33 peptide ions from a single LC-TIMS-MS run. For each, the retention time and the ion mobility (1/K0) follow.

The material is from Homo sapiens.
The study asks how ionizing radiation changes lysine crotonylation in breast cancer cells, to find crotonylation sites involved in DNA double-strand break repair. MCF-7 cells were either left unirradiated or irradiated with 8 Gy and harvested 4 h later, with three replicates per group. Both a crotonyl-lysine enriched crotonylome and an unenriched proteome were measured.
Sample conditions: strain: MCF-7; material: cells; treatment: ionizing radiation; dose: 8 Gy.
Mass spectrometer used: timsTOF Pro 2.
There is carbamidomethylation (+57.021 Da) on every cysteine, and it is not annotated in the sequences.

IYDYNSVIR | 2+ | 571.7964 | 28.7 min | 0.888
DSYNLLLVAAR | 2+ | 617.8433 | 56.2 min | 0.959
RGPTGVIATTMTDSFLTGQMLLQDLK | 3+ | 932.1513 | 84.8 min | 1.042
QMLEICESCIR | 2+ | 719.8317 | 35.2 min | 1.000
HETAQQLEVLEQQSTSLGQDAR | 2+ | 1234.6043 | 38.5 min | 1.278
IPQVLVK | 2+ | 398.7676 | 21.4 min | 0.764
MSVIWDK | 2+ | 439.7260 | 27.3 min | 0.778
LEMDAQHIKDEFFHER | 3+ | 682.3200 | 42.4 min | 0.954
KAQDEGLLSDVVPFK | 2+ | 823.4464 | 53.5 min | 1.079
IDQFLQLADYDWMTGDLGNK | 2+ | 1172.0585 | 81.6 min | 1.279
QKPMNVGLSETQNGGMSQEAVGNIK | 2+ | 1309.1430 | 30.5 min | 1.315
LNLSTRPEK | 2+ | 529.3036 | 6.9 min | 0.877
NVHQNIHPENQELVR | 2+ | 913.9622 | 7.6 min | 1.130
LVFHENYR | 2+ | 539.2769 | 10.9 min | 0.898
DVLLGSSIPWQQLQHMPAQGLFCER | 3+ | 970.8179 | 80.1 min | 1.042
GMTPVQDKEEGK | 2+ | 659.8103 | 4.9 min | 0.995
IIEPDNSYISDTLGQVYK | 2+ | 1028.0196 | 62.9 min | 1.203
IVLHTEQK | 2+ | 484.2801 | 0.4 min | 0.861
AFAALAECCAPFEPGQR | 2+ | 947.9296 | 47.6 min | 1.142
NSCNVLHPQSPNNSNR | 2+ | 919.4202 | 6.4 min | 1.112
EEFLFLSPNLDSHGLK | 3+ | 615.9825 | 61.6 min | 0.889
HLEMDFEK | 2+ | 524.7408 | 15.8 min | 0.899
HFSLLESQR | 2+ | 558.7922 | 17.2 min | 0.907
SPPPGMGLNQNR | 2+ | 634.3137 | 11.5 min | 0.934
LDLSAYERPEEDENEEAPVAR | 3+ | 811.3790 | 37.1 min | 0.920
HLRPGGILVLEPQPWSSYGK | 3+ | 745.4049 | 50.5 min | 0.934
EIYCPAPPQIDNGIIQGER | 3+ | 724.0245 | 50.1 min | 0.880
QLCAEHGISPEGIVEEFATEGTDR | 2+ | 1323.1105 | 67.8 min | 1.330
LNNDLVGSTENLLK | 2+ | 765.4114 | 50.7 min | 1.059
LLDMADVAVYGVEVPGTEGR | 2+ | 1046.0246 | 73.2 min | 1.337
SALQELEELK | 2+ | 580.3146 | 44.3 min | 0.933
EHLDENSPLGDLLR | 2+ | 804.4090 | 48.8 min | 1.062
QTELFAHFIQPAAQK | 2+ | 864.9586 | 42.3 min | 1.110